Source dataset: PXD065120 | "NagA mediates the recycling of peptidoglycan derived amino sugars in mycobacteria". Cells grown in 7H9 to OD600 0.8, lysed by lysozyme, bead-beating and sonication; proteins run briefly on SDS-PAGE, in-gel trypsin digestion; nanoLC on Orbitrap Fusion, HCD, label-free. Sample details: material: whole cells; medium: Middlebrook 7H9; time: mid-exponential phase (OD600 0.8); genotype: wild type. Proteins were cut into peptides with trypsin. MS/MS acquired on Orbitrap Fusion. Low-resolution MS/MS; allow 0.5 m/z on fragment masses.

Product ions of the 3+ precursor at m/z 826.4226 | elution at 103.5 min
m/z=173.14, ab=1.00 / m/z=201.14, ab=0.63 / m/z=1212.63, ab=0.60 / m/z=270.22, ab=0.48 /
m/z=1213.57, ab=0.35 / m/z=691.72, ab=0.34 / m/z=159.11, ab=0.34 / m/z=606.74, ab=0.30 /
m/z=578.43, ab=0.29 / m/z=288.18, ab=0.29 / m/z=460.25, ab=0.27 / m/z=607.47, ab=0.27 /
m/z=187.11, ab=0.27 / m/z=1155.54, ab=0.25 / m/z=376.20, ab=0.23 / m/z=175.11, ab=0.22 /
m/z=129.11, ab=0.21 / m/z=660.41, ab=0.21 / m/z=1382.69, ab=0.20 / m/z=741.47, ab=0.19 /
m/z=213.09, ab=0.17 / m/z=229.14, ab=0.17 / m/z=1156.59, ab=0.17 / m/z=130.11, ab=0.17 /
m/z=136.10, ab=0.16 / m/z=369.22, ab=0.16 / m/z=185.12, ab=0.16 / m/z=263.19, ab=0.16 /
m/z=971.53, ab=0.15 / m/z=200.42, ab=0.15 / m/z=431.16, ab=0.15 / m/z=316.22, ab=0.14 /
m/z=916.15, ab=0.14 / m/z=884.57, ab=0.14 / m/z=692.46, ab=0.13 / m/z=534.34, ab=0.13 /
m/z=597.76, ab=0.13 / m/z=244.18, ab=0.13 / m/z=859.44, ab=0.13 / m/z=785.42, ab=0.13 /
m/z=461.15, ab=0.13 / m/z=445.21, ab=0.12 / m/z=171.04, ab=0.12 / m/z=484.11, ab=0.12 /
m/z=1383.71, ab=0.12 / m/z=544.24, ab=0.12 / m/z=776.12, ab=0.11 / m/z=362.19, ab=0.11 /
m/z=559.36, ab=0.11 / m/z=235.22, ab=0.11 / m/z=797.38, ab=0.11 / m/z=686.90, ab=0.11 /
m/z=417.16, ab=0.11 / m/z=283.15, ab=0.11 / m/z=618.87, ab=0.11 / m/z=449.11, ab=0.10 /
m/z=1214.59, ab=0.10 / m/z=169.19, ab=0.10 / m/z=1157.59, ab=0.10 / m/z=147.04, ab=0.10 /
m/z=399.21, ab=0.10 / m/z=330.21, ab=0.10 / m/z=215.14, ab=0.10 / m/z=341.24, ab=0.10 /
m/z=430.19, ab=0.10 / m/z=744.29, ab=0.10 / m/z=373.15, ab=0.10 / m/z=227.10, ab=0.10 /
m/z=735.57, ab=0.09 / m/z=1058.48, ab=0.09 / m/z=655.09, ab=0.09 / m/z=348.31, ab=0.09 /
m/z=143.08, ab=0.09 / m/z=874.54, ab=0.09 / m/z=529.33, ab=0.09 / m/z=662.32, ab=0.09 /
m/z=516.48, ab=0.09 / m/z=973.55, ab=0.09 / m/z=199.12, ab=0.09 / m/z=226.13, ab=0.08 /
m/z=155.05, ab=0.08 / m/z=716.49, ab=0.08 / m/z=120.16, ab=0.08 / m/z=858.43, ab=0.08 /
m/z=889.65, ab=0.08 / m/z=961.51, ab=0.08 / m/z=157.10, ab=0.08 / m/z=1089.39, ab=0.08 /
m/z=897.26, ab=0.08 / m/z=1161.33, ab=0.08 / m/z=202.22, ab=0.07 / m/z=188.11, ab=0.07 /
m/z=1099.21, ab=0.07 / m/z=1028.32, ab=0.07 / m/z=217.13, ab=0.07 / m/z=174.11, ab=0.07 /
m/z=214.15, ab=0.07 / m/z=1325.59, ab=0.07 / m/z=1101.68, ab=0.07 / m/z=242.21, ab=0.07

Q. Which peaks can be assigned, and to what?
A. 120.16 is immonium F | 157.10 is y1-H2O | 173.14 is a2 | 175.11 is y1 | 201.14 is b2 | 270.22 is b3-H2O | 288.18 is b3 | 369.22 is b4-H2O | 460.25 is y4 | 534.34 is b5 | 559.36 is y5 | 578.43 is y11++ | 606.74 is y12++ | 660.41 is y6 | 662.32 is b13++ | 691.72 is y14++ | 741.47 is y15++ | 797.38 is y7 | 858.43 is y17++ | 884.57 is y8 | 971.53 is y9 | 1058.48 is y10 | 1155.54 is y11 | 1156.59 is y11 isotope | 1212.63 is y12 | 1213.57 is y12 isotope | 1325.59 is y13 | 1382.69 is y14 | 1383.71 is y14 isotope

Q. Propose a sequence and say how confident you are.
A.
* TVSVFDLFSVGIGPSSSHTVGPMR: almost certain

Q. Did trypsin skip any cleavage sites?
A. Missed cleavages: none.